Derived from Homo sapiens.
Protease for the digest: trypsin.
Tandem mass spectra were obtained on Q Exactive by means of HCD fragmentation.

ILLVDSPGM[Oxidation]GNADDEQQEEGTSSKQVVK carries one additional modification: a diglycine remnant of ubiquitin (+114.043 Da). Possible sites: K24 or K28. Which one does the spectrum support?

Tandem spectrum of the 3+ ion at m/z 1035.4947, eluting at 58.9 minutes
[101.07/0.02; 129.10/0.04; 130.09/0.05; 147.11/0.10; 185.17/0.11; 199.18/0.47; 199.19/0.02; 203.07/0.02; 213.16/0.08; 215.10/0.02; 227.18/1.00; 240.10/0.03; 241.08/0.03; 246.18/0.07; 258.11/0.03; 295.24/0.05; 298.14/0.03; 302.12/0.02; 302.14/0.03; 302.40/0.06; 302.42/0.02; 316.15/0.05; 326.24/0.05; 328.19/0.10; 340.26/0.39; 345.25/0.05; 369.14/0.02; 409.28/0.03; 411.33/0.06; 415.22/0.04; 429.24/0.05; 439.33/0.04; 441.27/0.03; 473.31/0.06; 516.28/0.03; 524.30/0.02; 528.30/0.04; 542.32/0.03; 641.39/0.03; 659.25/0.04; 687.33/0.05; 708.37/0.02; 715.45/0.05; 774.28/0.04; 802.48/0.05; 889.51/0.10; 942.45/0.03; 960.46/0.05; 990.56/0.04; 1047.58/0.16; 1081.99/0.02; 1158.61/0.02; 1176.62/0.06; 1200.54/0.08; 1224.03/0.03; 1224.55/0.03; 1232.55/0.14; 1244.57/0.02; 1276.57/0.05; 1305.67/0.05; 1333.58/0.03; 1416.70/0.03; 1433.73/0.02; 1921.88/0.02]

The modified site is K24, giving ILLVDSPGM[Oxidation]GNADDEQQEEGTSSK[GG]QVVK. The site that agrees with y1 at 147.11, y2 at 246.18 and y4 at 473.31 is K24 and not K28.

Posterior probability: 0.99
Fragment assignments:
* 101.07 = imm. Q
* 129.10 = y1-H2O
* 130.09 = y1-NH3
* 147.11 = y1
* 185.17 = LV-CO internal
* 199.18 = a2
* 203.07 = DS internal
* 213.16 = LV internal
* 215.10 = VD internal
* 227.18 = b2
* 240.10 = EQ-H2O internal
* 246.18 = y2
* 258.11 = EQ internal
* 302.12 = PGM[Oxidation] internal
* 302.14 = VDS internal
* 326.24 = LLV internal
* 328.19 = LVD internal
* 340.26 = b3
* 345.25 = y3
* 411.33 = a4
* 415.22 = LVDS internal
* 439.33 = b4
* 441.27 = LLVD internal
* 473.31 = y4
* 641.39 = b6
* 708.37 = y12-H2O(2+)
* 715.45 = y5
* 802.48 = y6
* 889.51 = y7
* 990.56 = y8
* 1047.58 = y9
* 1081.99 = y19(2+)
* 1158.61 = y10-H2O
* 1176.62 = y10
* 1200.54 = y22-CH4SO(2+)
* 1224.03 = y22-NH3(2+)
* 1232.55 = y22(2+)
* 1305.67 = y11
* 1333.58 = y24(2+)
* 1416.70 = y12-NH3
* 1433.73 = y12